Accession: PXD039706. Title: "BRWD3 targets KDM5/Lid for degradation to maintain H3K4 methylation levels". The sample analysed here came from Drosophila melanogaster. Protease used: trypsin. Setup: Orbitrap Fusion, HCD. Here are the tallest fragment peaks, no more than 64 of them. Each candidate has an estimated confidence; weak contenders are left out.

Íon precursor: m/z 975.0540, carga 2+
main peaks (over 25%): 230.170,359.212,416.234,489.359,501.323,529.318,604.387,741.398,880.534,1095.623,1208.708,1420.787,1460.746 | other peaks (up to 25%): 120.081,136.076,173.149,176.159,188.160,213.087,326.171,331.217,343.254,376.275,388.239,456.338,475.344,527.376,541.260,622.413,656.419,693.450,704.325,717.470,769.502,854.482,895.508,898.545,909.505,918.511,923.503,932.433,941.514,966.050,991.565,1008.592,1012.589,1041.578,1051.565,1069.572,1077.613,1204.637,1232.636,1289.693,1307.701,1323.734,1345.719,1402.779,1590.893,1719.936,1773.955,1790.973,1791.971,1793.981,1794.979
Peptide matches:
- [TMT6plex]-EGLPDLSQYLDK[TMT6plex]L, 99%
Modified residues: a TMT 6/10/11-plex tag on the N-terminus and a TMT 6/10/11-plex tag on K12; Chemical formula: C83[13C]8H147N17[15N]2O27; Precursor mass error: +0.6 ppm; Intensity explained: 79%; Bond coverage: 12 of 12; Protein: Eukaryotic translation elongation factor 2 (eEF2, P13060); Stretches of unproven order: none
Annotation:
- imm. Y, 136.076
- internal PD, 213.087
- intact tag, 230.170
- internal LPD, 326.171
- a1, 331.217
- b1, 359.212
- a2, 388.239
- b2, 416.234
- y2, 489.359
- a3, 501.323
- b3, 529.318
- internal PDLSQ, 541.260
- y3, 604.387
- internal PDLSQY, 704.325
- y4, 717.470
- b5, 741.398
- b6, 854.482
- y5, 880.534
- b12 2+, 909.505
- b7-H2O, 923.503
- b7, 941.514
- precursor-H2O 2+, 966.050
- y6-NH3, 991.565
- y6, 1008.592
- a8, 1041.578
- b8-H2O, 1051.565
- b8, 1069.572
- y7-H2O, 1077.613
- y7, 1095.623
- a9, 1204.637
- y8, 1208.708
- b9, 1232.636
- y9, 1323.734
- b10, 1345.719
- y10-H2O, 1402.779
- y10, 1420.787
- b11, 1460.746
- y12, 1590.893